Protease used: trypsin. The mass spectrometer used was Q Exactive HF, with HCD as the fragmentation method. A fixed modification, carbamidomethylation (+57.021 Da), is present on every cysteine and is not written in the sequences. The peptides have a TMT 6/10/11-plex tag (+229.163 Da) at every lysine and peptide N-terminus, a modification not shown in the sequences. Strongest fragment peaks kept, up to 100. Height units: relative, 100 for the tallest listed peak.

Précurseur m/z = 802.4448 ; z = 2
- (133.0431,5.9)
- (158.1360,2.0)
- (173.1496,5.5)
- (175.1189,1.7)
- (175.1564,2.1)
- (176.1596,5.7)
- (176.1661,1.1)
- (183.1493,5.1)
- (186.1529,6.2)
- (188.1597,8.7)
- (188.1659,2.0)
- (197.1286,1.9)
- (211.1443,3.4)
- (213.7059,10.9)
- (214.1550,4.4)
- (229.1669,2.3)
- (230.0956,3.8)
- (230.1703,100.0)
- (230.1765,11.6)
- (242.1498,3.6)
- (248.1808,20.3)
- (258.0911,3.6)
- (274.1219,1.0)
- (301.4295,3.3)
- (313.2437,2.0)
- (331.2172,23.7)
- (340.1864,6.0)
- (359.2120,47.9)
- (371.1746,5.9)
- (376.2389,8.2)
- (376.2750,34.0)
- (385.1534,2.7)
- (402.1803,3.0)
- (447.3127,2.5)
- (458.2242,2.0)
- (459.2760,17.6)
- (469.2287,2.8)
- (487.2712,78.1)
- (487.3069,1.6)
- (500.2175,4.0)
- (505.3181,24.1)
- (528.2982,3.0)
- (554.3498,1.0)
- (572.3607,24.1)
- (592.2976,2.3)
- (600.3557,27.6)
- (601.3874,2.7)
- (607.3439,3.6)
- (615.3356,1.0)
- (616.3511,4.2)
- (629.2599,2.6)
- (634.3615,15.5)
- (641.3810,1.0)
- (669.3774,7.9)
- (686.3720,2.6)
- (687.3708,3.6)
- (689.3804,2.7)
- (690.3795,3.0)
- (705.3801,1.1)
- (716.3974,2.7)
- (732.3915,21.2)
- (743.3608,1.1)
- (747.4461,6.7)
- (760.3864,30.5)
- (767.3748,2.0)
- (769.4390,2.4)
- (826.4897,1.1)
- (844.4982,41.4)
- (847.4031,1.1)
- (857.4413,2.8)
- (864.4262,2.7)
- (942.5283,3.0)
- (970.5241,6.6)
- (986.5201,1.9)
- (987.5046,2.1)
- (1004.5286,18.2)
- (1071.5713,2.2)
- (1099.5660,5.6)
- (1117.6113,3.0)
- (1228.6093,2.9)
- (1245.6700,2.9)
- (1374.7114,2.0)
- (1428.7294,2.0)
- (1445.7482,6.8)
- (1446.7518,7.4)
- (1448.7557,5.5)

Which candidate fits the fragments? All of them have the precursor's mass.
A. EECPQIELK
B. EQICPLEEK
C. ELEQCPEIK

EQICPLEEK, candidate B.

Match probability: 99%
Matched peaks:
| m/z | ion |
|---|---|
| 376.2750 | y1 +K |
| 505.3181 | y2 +E |
| 634.3615 | y3 +E |
| 747.4461 | y4 +L |
| 844.4982 | y5 +P |
| 1004.5286 | y6 +C |
| 1117.6113 | y7 +I |
| 1245.6700 | y8 +Q |
| 359.2120 | b1 +E |
| 487.2712 | b2 +Q |
| 600.3557 | b3 +I |
| 760.3864 | b4 +C |
| 857.4413 | b5 +P |
| 970.5241 | b6 +L |
| 1099.5660 | b7 +E |
| 1228.6093 | b8 +E |
| 487.3069 | y2-H2O |
| 616.3511 | y3-H2O |
| 826.4897 | y5-H2O |
| 986.5201 | y6-H2O |
| 987.5046 | y6-NH3 |
| 743.3608 | b4-NH3 |
| 331.2172 | a1 |
| 459.2760 | a2 |
| 572.3607 | a3 |
| 732.3915 | a4 |
| 942.5283 | a6 |
| 1071.5713 | a7 |
| 183.1493 | int PL-CO |
| 211.1443 | int PL |
| 214.1550 | int QI-CO |
| 230.0956 | int CP-CO |
| 242.1498 | int QI |
| 258.0911 | int CP |
| 274.1219 | int IC |
| 340.1864 | int PLE |
| 371.1746 | int ICP |
| 402.1803 | int QIC |
| 469.2287 | int PLEE |
| 500.2175 | int CPLE |
| 133.0431 | imm C(cam) |
| 230.1703 | intact tag |